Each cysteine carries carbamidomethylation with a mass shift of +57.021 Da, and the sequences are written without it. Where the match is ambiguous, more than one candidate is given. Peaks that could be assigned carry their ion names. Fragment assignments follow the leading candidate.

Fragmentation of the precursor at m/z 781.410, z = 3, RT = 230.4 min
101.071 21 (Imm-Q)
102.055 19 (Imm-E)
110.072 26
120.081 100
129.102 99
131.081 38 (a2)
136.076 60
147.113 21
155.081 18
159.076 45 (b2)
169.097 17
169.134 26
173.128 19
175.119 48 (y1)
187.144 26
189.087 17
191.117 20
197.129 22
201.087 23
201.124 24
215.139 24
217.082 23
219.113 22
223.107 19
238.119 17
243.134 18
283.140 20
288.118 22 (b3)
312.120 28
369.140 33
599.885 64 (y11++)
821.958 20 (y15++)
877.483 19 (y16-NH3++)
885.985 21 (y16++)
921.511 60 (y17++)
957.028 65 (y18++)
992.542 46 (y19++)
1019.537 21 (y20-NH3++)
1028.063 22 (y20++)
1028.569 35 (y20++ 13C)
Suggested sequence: SAEAAAAQAEEDLRASLLAVLSR
Confidence in the match: fairly high
Mods: none
Share of listed intensity explained: 44%
Bonds covered: 9 of 22
Species: Homo sapiens
Neutral mass: 2341.208 Da

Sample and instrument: The sample under study is from Homo sapiens. Conditions of this sample: material: fibroblast cells; treatment: interleukin 1-beta; extract: nuclear protein fraction; method: data-dependent LC-MS/MS, Q Exactive, label-free. Digest: trypsin. Fragmentation method: HCD.